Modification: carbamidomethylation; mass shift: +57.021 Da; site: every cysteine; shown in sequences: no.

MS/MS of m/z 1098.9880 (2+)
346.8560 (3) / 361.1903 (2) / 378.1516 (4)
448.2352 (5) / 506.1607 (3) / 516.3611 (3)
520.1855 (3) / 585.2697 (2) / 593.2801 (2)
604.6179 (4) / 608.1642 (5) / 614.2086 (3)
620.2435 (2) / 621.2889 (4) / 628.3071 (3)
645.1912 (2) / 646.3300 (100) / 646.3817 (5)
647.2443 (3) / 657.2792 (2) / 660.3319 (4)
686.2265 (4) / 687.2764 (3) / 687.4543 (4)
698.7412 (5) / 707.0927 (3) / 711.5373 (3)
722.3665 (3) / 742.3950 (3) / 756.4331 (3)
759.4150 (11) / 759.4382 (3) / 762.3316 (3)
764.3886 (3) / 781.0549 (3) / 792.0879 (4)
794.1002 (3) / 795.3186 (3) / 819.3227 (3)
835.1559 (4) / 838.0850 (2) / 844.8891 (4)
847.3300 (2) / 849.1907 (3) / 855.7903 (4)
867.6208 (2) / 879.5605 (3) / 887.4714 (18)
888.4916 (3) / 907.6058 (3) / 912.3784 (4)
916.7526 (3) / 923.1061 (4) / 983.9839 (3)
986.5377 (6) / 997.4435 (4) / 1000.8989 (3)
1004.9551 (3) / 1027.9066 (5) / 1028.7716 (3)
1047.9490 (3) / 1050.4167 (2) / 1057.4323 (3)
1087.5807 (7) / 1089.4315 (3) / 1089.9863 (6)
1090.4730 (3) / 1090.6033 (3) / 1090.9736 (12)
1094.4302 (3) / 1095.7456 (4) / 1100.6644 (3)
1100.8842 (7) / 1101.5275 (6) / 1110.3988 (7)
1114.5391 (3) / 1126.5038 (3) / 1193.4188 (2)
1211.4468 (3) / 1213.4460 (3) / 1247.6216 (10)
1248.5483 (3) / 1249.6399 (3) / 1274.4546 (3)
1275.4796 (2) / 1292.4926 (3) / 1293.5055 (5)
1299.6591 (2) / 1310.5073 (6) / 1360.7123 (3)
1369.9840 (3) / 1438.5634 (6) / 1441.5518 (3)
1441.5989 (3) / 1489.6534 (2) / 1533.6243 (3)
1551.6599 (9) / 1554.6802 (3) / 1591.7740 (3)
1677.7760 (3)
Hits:
1) STDESSDDLCTVQIPTSWR | 99%
Precursor mass error: -1.2 ppm | Cleavages seen: 10 of 18 | Protein match: Exportin-7 (XPO7, Q9UIA9) | Residues: 235-253 | Taxon: Homo sapiens | Observed mass: 2195.961 Da | Peptide ends: one end was not made by the enzyme
Annotation:
ion	m/z
y3	448.2352
b5	520.1855
y5	646.3300
y6-NH3	742.3950
y6	759.4150
y7	887.4714
y8	986.5377
y17++	1004.9551
y9	1087.5807
prec-H2O++	1089.9863
prec-NH3++	1090.4730
b10	1110.3988
b11-H2O	1193.4188
b11	1211.4468
y10	1247.6216
b12-H2O	1292.4926
b12-H2O 13C	1293.5055
b12	1310.5073
y11	1360.7123
b13	1438.5634
b14-H2O	1533.6243
b14	1551.6599
y14	1677.7760

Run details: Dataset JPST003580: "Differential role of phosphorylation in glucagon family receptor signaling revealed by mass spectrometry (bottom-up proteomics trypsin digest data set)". Taxon: Homo sapiens. The sample: strain: FreeStyle 293-F; material: cells; treatment: glucagon (1-29); dose: 1 µM; time: 10 min. The sample was digested using trypsin.